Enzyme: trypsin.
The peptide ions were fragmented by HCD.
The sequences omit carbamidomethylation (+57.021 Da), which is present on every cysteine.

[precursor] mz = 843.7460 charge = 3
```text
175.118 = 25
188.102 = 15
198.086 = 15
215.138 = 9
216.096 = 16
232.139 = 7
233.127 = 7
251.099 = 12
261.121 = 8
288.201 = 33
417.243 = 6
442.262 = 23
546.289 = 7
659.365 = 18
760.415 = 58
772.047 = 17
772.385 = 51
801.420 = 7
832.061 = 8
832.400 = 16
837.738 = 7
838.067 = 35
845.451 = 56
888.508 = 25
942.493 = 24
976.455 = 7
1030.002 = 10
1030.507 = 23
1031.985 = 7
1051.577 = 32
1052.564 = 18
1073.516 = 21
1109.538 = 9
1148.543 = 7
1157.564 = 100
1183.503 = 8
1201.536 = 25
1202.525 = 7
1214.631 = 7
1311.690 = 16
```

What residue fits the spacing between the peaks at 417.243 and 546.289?
Measured gap 129.046 versus residue mass 129.043: a match to glutamate (E).

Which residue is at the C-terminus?
R, that is, arginine.

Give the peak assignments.
175.118: y1
288.201: y2
417.243: y3
546.289: y4
659.365: y5
760.415: y6
888.508: y7
1051.577: y8
1214.631: y9
1311.690: y10
1030.002: y16²⁺
1073.516: y17²⁺
1157.564: y19²⁺
772.047: y19³⁺
216.096: b2
772.385: y12-H2O²⁺
198.086: b2-H2O
188.102: a2
837.738: precursor-H2O³⁺
838.067: precursor-NH3³⁺
215.138: int TI
233.127: int PY-CO
251.099: int YS
261.121: int PY
1030.507: y16²⁺ isotope

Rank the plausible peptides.
QSPASPERDYSPYYKTIEELR
Confidence: 0.99